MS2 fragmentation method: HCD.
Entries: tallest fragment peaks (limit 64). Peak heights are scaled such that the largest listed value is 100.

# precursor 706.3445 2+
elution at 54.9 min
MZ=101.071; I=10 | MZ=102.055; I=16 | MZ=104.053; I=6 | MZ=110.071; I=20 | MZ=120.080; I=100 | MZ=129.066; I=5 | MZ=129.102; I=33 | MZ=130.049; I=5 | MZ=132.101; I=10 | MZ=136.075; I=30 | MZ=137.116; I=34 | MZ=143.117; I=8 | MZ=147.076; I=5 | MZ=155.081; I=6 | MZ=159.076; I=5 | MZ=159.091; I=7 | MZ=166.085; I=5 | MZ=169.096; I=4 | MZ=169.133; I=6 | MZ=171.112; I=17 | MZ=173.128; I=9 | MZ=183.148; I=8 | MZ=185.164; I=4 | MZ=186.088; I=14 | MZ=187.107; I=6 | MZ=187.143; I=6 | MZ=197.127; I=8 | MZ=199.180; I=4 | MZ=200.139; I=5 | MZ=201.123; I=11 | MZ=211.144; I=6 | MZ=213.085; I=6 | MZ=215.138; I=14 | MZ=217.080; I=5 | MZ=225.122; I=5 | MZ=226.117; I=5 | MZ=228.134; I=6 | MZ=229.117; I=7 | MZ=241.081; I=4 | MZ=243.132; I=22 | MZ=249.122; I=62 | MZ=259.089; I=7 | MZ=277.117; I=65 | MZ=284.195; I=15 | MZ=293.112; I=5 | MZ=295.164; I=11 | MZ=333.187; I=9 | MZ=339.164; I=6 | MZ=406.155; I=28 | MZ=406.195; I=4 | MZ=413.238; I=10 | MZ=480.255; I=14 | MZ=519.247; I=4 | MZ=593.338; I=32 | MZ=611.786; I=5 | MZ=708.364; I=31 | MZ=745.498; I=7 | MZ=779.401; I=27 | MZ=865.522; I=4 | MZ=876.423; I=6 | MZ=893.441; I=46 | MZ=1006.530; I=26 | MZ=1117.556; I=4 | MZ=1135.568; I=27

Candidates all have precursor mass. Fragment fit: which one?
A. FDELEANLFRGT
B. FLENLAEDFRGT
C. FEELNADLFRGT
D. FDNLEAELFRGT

C
The matched b and y ions number 3 for A, 2 for B, 11 for C and 3 for D.

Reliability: 99%
Fragment assignments: {"y1-H2O+": 102.055, "F immonium": 120.080, "y2-H2O+": 159.076, "int. NA": 186.088, "int. LN-CO": 200.139, "int. DL-CO": 201.123, "int. EL-CO": 215.138, "int. EL-H2O": 225.122, "int. LN": 228.134, "int. DL": 229.117, "int. EL": 243.132, "a2+": 249.122, "b2+": 277.117, "y3+": 333.187, "b3+": 406.155, "y4+": 480.255, "b4+": 519.247, "y5+": 593.338, "y6+": 708.364, "y7+": 779.401, "y8-NH3+": 876.423, "y8+": 893.441, "y9+": 1006.530, "y10-H2O+": 1117.556, "y10+": 1135.568}